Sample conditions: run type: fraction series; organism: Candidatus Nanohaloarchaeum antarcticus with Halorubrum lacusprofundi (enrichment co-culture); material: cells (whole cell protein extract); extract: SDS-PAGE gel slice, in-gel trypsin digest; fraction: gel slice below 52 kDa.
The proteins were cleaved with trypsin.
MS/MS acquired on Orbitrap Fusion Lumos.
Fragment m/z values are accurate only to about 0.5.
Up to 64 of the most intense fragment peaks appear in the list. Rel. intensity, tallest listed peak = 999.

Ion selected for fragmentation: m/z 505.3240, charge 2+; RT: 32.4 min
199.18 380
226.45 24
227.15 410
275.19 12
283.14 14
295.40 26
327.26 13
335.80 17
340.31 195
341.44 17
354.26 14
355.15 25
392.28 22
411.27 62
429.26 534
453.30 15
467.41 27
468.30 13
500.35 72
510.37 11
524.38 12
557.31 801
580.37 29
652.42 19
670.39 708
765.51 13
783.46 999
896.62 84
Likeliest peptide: ILLLGAPGAGK - low, 55%; alternatively ILILGAPGAGK - very low, 20%; alternatively IILLGAPGAGK - very low, 20%
Mass alone cannot separate the I and L versions.
Observed mass: 1008.633 Da
Fragment assignments (top candidate):
a2: 199.18
b2: 227.15
y3: 275.19
b3: 340.31
y9++: 392.28
y5-H2O: 411.27
y5: 429.26
b4: 453.30
y6: 500.35
b5: 510.37
y7: 557.31
y8: 670.39
y9: 783.46
y10: 896.62